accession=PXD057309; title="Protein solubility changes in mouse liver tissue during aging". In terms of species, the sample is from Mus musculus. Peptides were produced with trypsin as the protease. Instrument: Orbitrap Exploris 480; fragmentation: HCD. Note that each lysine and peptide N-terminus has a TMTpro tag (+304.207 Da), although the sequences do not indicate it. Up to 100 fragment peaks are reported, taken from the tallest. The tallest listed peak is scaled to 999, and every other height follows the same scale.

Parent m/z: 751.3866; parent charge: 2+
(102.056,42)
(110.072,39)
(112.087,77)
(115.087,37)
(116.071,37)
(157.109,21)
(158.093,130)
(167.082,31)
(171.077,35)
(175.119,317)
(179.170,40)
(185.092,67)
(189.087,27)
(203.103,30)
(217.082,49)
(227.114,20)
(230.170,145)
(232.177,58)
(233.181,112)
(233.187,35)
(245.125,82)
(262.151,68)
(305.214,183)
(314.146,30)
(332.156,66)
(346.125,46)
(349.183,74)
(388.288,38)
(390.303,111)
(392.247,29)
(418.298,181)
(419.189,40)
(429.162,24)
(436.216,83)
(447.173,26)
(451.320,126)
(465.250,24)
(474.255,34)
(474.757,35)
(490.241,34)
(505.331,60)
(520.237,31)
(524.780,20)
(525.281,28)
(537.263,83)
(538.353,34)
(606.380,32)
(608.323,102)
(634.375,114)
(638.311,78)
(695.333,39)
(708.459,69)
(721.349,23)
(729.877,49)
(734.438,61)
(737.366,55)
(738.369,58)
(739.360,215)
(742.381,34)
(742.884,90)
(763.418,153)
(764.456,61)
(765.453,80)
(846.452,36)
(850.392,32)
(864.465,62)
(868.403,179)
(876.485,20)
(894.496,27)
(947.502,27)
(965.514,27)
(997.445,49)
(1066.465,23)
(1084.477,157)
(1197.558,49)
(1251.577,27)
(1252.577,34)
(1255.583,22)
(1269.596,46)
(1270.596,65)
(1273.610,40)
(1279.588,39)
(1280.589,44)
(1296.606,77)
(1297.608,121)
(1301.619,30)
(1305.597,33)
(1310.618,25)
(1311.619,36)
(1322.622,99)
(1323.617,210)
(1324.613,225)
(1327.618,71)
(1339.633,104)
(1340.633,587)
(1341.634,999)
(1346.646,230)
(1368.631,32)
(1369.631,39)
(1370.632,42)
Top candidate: LSEETTTSSSR
How sure: 0.99
PTMs: only the fixed ones; Molecular formula: C54[13C]7H105N15[15N]2O26; Monoisotopic mass: 1500.7592 Da; Precursor error: -0.4 ppm; Cleavages seen: 10 of 10; Measured neutral mass: 1500.759 Da
Fragment ions:
  175.119 y1
  262.151 y2
  349.183 y3
  436.216 y4
  537.263 y5
  638.311 y6
  739.360 y7
  868.403 y8
  997.445 y9
  1084.477 y10
  418.298 b1
  505.331 b2
  634.375 b3
  763.418 b4
  864.465 b5
  965.514 b6
  157.109 y1-H2O
  158.093 y1-NH3
  245.125 y2-NH3
  332.156 y3-NH3
  419.189 y4-NH3
  520.237 y5-NH3
  721.349 y7-H2O
  850.392 y8-H2O
  1066.465 y10-H2O
  846.452 b5-H2O
  947.502 b6-H2O
  390.303 a1
  606.380 a3
  742.381 precursor-H2O++
  346.125 internal SEE
  447.173 internal SEET
  102.056 imm E
  112.087 imm R-NH3
  305.214 whole tag